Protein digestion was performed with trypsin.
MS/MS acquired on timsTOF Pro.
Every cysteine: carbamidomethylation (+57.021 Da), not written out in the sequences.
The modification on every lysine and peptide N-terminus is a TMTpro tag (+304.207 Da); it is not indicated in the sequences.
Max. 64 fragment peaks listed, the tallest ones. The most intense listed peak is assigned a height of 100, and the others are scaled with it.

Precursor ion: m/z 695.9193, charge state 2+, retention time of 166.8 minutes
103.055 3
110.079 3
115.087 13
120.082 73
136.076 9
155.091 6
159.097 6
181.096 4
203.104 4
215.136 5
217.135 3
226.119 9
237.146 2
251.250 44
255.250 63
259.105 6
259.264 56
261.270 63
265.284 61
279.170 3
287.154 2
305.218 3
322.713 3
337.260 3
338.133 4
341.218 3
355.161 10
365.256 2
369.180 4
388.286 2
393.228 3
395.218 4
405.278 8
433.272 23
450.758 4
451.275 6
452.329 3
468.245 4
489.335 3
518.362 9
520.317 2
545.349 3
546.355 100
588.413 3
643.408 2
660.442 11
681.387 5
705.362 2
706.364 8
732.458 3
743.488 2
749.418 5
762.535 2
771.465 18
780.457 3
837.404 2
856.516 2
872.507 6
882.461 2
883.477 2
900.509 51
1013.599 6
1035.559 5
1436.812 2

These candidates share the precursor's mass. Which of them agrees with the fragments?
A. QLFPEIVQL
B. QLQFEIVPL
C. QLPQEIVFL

C, namely QLPQEIVFL.

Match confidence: 0.99
Matched peaks:
mz,ion
279.170,y2
433.272,b1
546.355,b2
643.408,b3
771.465,b4
900.509,b5
1013.599,b6
883.477,b5-NH3
405.278,a1
518.362,a2
355.161,int. PQE
468.245,int. LPQE
120.082,imm(F)